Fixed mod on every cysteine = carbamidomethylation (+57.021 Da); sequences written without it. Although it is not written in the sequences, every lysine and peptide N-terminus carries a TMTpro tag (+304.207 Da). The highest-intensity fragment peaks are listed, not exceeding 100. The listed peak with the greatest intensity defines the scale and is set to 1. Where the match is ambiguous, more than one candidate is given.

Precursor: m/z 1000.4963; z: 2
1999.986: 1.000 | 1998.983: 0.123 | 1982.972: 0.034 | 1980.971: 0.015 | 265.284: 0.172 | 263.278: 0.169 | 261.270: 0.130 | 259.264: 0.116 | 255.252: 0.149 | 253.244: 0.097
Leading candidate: FNQCGTCTEFK (tentative)
Peak labels: 1999.986 = precursor

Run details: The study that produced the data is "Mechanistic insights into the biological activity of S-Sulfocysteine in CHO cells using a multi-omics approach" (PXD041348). The sample comes from Cricetulus griseus. The enzyme used for digestion was trypsin. The experiment used timsTOF Pro as its mass spectrometer.